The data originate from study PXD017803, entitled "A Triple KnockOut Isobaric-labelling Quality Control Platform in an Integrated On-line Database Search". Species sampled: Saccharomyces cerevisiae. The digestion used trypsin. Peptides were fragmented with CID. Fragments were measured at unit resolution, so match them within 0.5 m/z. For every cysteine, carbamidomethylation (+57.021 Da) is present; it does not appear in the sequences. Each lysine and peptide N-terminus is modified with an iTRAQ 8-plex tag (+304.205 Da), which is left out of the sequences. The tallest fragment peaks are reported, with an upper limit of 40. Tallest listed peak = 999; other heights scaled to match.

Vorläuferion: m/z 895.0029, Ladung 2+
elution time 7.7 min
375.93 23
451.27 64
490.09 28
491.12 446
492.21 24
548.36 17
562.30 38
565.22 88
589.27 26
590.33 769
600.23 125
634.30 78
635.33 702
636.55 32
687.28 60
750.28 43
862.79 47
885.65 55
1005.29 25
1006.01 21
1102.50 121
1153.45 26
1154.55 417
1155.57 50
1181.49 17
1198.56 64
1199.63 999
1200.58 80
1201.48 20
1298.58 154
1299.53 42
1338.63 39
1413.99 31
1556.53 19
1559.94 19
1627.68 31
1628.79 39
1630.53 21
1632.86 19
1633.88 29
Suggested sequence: ADVPPPSADPSK
Confidence: 99%
Alternatives: none
Calculated mass: 1787.9879 Da
Cleavages seen: 6 of 11
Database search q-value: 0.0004
Residues whose order the peaks leave open: A1-D2, P5-A8, P10-S11
Labelled peaks: y1 (451.27); b2 (491.12); b2 iso1 (492.21); a3 (562.30); b3 (590.33); y9++ (600.23); y3 (635.33); b4 (687.28); y4 (750.28); y8 (1102.50); b9 (1154.55); b9 iso1 (1155.57); y9 (1199.63); y9 iso1 (1200.58); y10 (1298.58); y10 iso1 (1299.53); b11 (1338.63)